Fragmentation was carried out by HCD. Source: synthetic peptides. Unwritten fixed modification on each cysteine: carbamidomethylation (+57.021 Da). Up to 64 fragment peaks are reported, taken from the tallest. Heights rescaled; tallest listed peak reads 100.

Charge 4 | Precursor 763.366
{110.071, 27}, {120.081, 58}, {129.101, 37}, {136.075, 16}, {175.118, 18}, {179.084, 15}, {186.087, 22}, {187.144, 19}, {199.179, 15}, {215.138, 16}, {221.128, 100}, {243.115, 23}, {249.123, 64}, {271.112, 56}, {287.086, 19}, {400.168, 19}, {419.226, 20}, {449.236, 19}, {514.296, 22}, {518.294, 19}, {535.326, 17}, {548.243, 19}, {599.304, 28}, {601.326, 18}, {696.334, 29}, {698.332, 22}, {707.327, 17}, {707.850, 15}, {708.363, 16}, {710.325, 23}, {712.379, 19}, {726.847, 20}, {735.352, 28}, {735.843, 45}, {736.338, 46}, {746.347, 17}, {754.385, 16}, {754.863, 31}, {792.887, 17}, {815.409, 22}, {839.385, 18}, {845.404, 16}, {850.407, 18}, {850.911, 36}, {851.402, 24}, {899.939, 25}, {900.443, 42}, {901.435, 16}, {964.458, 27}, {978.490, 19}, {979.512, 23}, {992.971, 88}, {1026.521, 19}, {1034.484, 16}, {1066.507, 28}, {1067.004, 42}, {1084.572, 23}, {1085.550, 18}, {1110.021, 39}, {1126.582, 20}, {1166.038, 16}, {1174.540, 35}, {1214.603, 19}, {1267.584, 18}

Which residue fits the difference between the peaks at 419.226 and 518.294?
The gap amounts to 99.068; the matching residue is valine (V) at residue mass 99.068.

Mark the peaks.
175.118 [y(1)+ +R] | 599.304 [y(4)+ +TWH] | 712.379 [y(5)+ +L] | 1084.572 [y(9)+] | 792.887 [y(13)++] | 850.407 [y(14)++ +D] | 899.939 [y(15)++ +V] | 964.458 [y(16)++ +E] | 992.971 [y(17)++ +G] | 1110.021 [y(19)++ +SF] | 1174.540 [y(20)++ +E] | 249.123 [b(2)+ +TF] | 419.226 [b(4)+ +LG] | 518.294 [b(5)+ +V] | 1066.507 [b(10)+] | 1166.038 [y(20)-NH3++] | 815.409 [b(8)-NH3+] | 901.435 [b(9)-H2O+] | 221.128 [a(2)+] | 186.087 [internal GQ] | 187.144 [internal LT-CO] | 215.138 [internal LT] | 110.071 [imm. H] | 120.081 [imm. F] | 850.911 [y(14)++ iso1] | 900.443 [y(15)++ iso1]

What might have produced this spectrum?
- TFLGVGQESFGEVDFSHEGPAFLTWHR - 99%

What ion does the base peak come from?
Identity of m/z 221.128: a(2)+ - the first 2 residues (TF), charge 1+, minus CO.

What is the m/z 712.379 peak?
At m/z 712.379 the ion is y(5)+, which denotes the last 5 residues (LTWHR), charge 1+.

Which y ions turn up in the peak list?
y1, y4, y5, y9, y13, y14, y15, y16, y17, y19 and y20.